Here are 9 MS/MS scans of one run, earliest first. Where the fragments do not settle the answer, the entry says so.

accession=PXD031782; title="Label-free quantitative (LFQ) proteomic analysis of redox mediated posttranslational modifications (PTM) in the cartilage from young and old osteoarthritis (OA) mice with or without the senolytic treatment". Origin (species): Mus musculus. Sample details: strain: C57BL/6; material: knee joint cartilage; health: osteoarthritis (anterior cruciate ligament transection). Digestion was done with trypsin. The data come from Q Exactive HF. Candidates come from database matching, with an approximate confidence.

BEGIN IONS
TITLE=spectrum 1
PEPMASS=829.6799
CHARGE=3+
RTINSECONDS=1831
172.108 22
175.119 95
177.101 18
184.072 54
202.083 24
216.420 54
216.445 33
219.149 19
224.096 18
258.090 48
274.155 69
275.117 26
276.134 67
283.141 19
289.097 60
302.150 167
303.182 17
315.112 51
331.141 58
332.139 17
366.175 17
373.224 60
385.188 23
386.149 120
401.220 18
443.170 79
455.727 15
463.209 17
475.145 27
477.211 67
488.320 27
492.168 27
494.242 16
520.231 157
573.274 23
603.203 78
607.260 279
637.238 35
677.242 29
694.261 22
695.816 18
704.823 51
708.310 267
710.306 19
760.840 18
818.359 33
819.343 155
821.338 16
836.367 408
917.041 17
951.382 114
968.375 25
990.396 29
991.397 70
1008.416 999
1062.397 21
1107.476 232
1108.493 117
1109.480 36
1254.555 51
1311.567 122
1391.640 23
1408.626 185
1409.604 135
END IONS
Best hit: [+57.0215]-GSFQC[+57.0215]GPC[+57.0215]QPGFVGDQTSGC[+57.0215]QR - likely, 70%
Assignments: 175.119 [y1]; 184.072 [b2-H2O]; 202.083 [b2]; 258.090 [int. PC[+57.0215]]; 276.134 [int. FQ]; 283.141 [int. QPG]; 289.097 [int. QC[+57.0215]]; 302.150 [int. PGF]; 303.182 [y2]; 315.112 [int. C[+57.0215]GP]; 331.141 [b3-H2O]; 386.149 [int. PC[+57.0215]Q]; 401.220 [int. PGFV]; 443.170 [int. QC[+57.0215]GP]; 463.209 [y3]; 475.145 [int. C[+57.0215]GPC[+57.0215]]; 477.211 [b4]; 520.231 [y4]; 607.260 [y5]; 637.238 [b5]; 677.242 [b6-NH3]; 694.261 [b6]; 695.816 [y13-H2O 2+]; 704.823 [y13 2+]; 708.310 [y6]; 818.359 [y7-H2O]; 819.343 [y7-NH3]; 836.367 [y7]; 951.382 [y8]; 990.396 [y9-H2O]; 991.397 [y9-NH3]; 1008.416 [y9]; 1107.476 [y10]; 1254.555 [y11]; 1311.567 [y12]; 1408.626 [y13]

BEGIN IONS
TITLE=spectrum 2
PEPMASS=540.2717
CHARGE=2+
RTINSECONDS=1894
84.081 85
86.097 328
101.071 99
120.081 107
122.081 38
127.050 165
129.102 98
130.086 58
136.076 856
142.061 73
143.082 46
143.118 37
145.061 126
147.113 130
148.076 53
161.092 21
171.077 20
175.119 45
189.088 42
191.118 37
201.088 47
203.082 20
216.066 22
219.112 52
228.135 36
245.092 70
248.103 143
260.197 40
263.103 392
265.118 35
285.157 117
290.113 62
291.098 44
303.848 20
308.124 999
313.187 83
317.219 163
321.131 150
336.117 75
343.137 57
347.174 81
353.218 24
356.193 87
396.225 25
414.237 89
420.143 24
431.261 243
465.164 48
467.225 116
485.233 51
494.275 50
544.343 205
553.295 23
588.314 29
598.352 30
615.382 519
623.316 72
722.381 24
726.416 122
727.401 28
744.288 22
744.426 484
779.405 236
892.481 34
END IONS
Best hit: [+57.0215]-DYEALNGLK - toss-up, 60% or D[+57.0215]YEALNGLK - long shot, 5%
Assignments (top candidate): 84.081 [imm(K-NH3)]; 86.097 [imm(L/I)]; 129.102 [y1-H2O]; 130.086 [y1-NH3]; 136.076 [imm(Y)]; 145.061 [a1]; 147.113 [y1]; 201.088 [int. EA]; 228.135 [int. LN]; 260.197 [y2]; 285.157 [int. LNG]; 308.124 [a2]; 317.219 [y3]; 336.117 [b2]; 356.193 [int. ALNG]; 414.237 [y4-NH3]; 431.261 [y4]; 465.164 [b3]; 544.343 [y5]; 598.352 [y6-NH3]; 615.382 [y6]; 726.416 [y7-H2O]; 727.401 [y7-NH3]; 744.426 [y7]

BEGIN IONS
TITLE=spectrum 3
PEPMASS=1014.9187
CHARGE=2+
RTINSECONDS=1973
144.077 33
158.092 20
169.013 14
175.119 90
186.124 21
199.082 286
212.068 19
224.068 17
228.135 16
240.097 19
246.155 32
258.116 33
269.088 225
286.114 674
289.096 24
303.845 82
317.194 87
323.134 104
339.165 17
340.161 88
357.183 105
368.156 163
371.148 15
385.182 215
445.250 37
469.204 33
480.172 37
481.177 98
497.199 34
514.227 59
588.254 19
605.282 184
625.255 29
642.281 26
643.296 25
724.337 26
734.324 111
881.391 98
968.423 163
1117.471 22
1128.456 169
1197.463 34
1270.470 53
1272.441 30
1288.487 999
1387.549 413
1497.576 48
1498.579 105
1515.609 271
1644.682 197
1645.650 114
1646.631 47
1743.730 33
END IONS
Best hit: [+57.0215]-NNVEQVC[+57.0215]C[+57.0215]SFEC[+57.0215]QAAR - long shot, 25%
Assignments: 144.077 [a1]; 158.092 [y1-NH3]; 175.119 [y1]; 228.135 [int. QV]; 246.155 [y2]; 258.116 [a2]; 269.088 [b2-NH3]; 286.114 [b2]; 289.096 [int. C[+57.0215]Q]; 317.194 [y3]; 357.183 [a3]; 368.156 [b3-NH3]; 385.182 [b3]; 445.250 [y4]; 497.199 [b4-NH3]; 514.227 [b4]; 588.254 [y5-NH3]; 605.282 [y5]; 625.255 [b5-NH3]; 642.281 [b5]; 734.324 [y6]; 881.391 [y7]; 968.423 [y8]; 1128.456 [y9]; 1270.470 [y10-H2O]; 1288.487 [y10]; 1387.549 [y11]; 1498.579 [y12-NH3]; 1515.609 [y12]; 1743.730 [y14]

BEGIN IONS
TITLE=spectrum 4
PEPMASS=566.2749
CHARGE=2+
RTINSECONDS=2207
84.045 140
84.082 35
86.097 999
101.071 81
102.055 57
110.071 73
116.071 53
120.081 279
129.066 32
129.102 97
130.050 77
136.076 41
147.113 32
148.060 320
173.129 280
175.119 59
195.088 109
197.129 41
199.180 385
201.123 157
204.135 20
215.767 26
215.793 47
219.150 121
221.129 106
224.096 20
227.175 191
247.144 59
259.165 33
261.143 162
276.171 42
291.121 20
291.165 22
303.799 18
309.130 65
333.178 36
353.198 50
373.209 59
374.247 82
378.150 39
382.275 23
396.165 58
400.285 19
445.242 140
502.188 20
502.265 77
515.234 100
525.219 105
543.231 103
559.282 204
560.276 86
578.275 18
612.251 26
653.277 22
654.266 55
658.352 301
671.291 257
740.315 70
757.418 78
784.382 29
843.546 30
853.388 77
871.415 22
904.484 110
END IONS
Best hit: GHNSFQISLE - near certain, 99%
Assignments: 84.045 [imm(E-H2O)]; 86.097 [imm(L/I)]; 101.071 [imm(Q)]; 102.055 [imm(E)]; 110.071 [imm(H)]; 120.081 [imm(F)]; 130.050 [y1-H2O]; 148.060 [y1]; 173.129 [int. IS-CO]; 195.088 [b2]; 201.123 [int. IS]; 261.143 [y2]; 291.121 [b3-H2O]; 309.130 [b3]; 378.150 [b4-H2O]; 396.165 [b4]; 515.234 [a5]; 525.219 [b5-H2O]; 543.231 [b5]; 653.277 [b6-H2O]; 654.266 [b6-NH3]; 671.291 [b6]; 784.382 [b7]; 853.388 [b8-H2O]; 871.415 [b8]

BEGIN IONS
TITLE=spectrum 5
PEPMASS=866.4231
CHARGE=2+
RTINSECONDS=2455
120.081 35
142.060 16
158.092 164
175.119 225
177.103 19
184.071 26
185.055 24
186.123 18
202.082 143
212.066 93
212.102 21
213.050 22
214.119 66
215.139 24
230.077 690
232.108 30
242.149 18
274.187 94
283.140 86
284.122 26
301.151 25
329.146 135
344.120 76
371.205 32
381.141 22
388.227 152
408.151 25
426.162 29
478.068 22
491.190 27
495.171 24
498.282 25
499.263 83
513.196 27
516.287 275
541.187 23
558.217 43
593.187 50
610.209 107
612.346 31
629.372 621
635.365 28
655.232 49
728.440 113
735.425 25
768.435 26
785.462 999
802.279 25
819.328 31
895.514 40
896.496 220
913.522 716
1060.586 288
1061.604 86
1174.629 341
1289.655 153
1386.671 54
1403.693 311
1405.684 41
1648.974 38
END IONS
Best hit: [+57.0215]-GDVNDNFQGVLQNVR - toss-up, 60% or GD[+57.0215]VNDNFQGVLQNVR - long shot, 5%
Assignments (top candidate): 120.081 [imm(F)]; 158.092 [y1-NH3]; 175.119 [y1]; 186.123 [int. VN-CO]; 202.082 [a2]; 212.066 [b2-H2O]; 214.119 [int. VN]; 230.077 [b2]; 242.149 [int. LQ]; 274.187 [y2]; 301.151 [a3]; 329.146 [b3]; 344.120 [int. NDN]; 371.205 [y3-NH3]; 388.227 [y3]; 426.162 [b4-NH3]; 491.190 [int. NDNF]; 499.263 [y4-NH3]; 516.287 [y4]; 541.187 [b5-NH3]; 558.217 [b5]; 612.346 [y5-NH3]; 629.372 [y5]; 655.232 [b6-NH3]; 728.440 [y6]; 768.435 [y7-NH3]; 785.462 [y7]; 819.328 [b7]; 896.496 [y8-NH3]; 913.522 [y8]; 1060.586 [y9]; 1174.629 [y10]; 1289.655 [y11]; 1386.671 [y12-NH3]; 1403.693 [y12]

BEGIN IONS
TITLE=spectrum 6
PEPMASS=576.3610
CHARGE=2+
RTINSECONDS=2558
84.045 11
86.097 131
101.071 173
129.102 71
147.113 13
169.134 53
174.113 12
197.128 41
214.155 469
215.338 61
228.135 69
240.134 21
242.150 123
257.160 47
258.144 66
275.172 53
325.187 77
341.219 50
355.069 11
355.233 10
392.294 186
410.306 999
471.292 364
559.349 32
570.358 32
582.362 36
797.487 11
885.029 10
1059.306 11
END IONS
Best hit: [+57.0215]-ALLNLVPVQK - likely, 75%
Assignments: 84.045 [imm(Q-NH3)]; 86.097 [imm(L/I)]; 101.071 [a1]; 129.102 [y1-H2O]; 147.113 [y1]; 169.134 [int. VP-CO]; 197.128 [int. VP]; 214.155 [a2]; 228.135 [int. LN]; 242.150 [b2]; 257.160 [y2-H2O]; 258.144 [y2-NH3]; 275.172 [y2]; 325.187 [int. PVQ]; 341.219 [int. LLN]; 355.233 [b3]; 471.292 [y4]; 570.358 [y5]; 582.362 [b5]; 797.487 [y7]

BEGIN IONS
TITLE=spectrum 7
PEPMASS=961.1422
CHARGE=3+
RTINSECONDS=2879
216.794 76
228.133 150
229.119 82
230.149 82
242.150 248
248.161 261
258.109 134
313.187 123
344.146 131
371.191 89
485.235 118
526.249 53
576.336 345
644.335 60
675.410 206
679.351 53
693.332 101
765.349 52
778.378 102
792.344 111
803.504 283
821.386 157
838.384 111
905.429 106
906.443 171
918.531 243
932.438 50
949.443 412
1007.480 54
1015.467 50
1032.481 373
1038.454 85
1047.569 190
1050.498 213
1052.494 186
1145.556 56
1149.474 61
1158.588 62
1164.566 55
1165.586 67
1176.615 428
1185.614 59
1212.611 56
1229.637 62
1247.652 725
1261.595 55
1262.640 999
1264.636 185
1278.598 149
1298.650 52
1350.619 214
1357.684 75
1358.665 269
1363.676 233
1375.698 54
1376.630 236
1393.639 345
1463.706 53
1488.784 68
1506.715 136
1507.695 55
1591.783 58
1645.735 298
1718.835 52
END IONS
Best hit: [+43.0058]-ALQEAHQQTLDDLQAEEDKVNTLTK - likely, 80%
Assignments: 228.133 [b2]; 229.119 [int. LD]; 230.149 [y2-H2O]; 242.150 [int. LQ]; 248.161 [y2]; 258.109 [int. QE]; 313.187 [int. LQA]; 344.146 [int. LDD]; 371.191 [int. LQE]; 485.235 [b4]; 576.336 [y5]; 675.410 [y6]; 679.351 [y12-H2O 2+]; 693.332 [b6]; 803.504 [y7]; 821.386 [b7]; 918.531 [y8]; 932.438 [b8-NH3]; 949.443 [b8]; 1032.481 [b9-H2O]; 1047.569 [y9]; 1050.498 [b9]; 1145.556 [b10-H2O]; 1158.588 [y10-H2O]; 1176.615 [y10]; 1229.637 [y11-H2O]; 1247.652 [y11]; 1261.595 [b11-NH3]; 1278.598 [b11]; 1357.684 [y12-H2O]; 1358.665 [y12-NH3]; 1375.698 [y12]; 1376.630 [b12-NH3]; 1393.639 [b12]; 1488.784 [y13]; 1506.715 [b13]; 1718.835 [y15]

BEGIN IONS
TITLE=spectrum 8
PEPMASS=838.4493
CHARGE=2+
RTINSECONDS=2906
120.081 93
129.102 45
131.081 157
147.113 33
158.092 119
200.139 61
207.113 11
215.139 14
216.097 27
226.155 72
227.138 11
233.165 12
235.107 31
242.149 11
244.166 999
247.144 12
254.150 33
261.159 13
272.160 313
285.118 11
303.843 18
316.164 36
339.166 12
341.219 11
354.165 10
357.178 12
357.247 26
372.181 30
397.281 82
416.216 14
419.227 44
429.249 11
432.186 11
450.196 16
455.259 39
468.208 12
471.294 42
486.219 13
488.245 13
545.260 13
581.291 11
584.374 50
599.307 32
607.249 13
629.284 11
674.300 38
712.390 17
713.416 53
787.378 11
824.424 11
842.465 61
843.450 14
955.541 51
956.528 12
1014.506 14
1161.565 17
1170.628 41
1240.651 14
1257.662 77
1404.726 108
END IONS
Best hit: [+57.0215]-TLFSSQIEELNLPK - likely, 65%
Assignments: 120.081 [imm(F)]; 129.102 [y1-H2O]; 131.081 [a1]; 147.113 [y1]; 207.113 [int. FS-CO]; 216.097 [int. SQ]; 226.155 [y2-H2O]; 227.138 [y2-NH3]; 233.165 [int. LF-CO]; 235.107 [int. FS]; 242.149 [int. QI]; 244.166 [y2]; 254.150 [b2-H2O]; 261.159 [int. LF]; 272.160 [b2]; 339.166 [int. ELN-H2O]; 341.219 [int. LNL]; 357.178 [int. ELN]; 357.247 [y3]; 419.227 [b3]; 450.196 [int. FSSQ]; 471.294 [y4]; 486.219 [int. EELN]; 488.245 [b4-H2O]; 584.374 [y5]; 713.416 [y6]; 842.465 [y7]; 955.541 [y8]; 1170.628 [y10]; 1240.651 [y11-NH3]; 1257.662 [y11]; 1404.726 [y12]

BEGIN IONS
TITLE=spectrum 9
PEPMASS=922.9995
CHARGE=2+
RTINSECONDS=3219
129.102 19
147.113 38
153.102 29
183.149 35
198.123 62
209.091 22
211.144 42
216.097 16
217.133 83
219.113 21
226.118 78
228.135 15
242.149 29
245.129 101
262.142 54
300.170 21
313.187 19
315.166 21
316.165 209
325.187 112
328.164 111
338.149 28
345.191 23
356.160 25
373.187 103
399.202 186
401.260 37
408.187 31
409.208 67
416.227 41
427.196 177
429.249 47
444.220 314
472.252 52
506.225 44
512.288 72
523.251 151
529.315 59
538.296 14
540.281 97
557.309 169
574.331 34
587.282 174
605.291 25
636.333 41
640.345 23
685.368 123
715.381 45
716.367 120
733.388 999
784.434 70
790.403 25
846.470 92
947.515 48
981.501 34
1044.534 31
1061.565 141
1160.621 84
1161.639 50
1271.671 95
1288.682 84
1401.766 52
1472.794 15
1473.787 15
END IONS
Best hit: [+57.0215]-APFALQVNTLPLNFDK - likely, 70%
Assignments: 129.102 [y1-H2O]; 147.113 [y1]; 183.149 [int. LP-CO]; 198.123 [a2]; 211.144 [int. LP]; 216.097 [int. NT]; 217.133 [int. PF-CO]; 219.113 [int. FA]; 226.118 [b2]; 228.135 [int. QV]; 242.149 [int. LQ]; 245.129 [int. PF]; 262.142 [y2]; 313.187 [int. ALQ]; 315.166 [int. VNT]; 316.165 [int. PFA]; 325.187 [int. PLN]; 345.191 [a3]; 373.187 [b3]; 409.208 [y3]; 416.227 [a4]; 429.249 [int. PFAL]; 444.220 [b4]; 472.252 [int. PLNF]; 506.225 [y4-NH3]; 523.251 [y4]; 529.315 [a5]; 557.309 [b5]; 587.282 [int. PLNFD]; 636.333 [y5]; 685.368 [b6]; 715.381 [y6-H2O]; 716.367 [y6-NH3]; 733.388 [y6]; 784.434 [b7]; 846.470 [y7]; 947.515 [y8]; 981.501 [b9-H2O]; 1044.534 [y9-NH3]; 1061.565 [y9]; 1160.621 [y10]; 1271.671 [y11-NH3]; 1288.682 [y11]; 1401.766 [y12]; 1472.794 [y13]; 1473.787 [y13 isotope]